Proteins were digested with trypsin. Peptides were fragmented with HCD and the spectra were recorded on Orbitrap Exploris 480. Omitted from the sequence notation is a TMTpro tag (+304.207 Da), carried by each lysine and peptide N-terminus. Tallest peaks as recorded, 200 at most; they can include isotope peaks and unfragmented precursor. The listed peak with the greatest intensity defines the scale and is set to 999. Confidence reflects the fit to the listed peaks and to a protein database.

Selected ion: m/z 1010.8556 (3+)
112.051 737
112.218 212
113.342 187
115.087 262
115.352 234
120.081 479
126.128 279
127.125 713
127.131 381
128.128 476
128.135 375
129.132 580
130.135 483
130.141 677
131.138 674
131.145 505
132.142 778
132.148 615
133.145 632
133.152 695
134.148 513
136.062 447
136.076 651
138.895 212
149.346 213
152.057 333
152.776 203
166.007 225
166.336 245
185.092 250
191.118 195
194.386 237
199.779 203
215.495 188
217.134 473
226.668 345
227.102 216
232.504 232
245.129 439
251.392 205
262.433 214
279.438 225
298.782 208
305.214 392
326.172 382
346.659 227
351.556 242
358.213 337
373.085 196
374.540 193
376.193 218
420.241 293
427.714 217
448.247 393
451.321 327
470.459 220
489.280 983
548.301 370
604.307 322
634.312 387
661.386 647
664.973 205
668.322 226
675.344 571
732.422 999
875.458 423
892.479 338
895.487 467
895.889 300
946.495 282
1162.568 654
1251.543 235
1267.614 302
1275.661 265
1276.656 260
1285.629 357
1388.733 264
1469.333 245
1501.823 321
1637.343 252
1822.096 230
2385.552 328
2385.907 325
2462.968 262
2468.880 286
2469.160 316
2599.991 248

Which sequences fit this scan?
DQIAYSDTSPFLILSEASLADLNSR (confident)

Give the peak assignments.
120.081 immonium F, 126.128 tag reporter, 127.125 tag reporter, 127.131 tag reporter, 128.128 tag reporter, 128.135 tag reporter, 129.132 tag reporter, 130.135 tag reporter, 130.141 tag reporter, 131.138 tag reporter, 131.145 tag reporter, 132.142 tag reporter, 132.148 tag reporter, 133.145 tag reporter, 133.152 tag reporter, 134.148 tag reporter, 136.076 immonium Y, 185.092 int. SP, 245.129 y2-NH3+, 305.214 intact tag, 358.213 int. PFL, 376.193 y3+, 420.241 b1+, 489.280 y4+, 548.301 b2+, 604.307 y5+, 661.386 b3+, 675.344 y6+, 732.422 b4+, 875.458 y8+, 895.487 b5+, 946.495 y9+, 1162.568 y11+, 1267.614 b9-H2O+, 1275.661 y12+, 1276.656 y12+ 13C, 1285.629 b9+, 1388.733 y13+, 1501.823 y14+

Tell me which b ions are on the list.
b1, b2, b3, b4, b5 and b9.

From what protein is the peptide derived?
Mitochondrial amidoxime-reducing component 1 (MTARC1, Q5VT66), residues 203 to 227.

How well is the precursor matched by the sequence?
Theoretical m/z = 1010.8579, thus error = -2.3 ppm.

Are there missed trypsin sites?
None.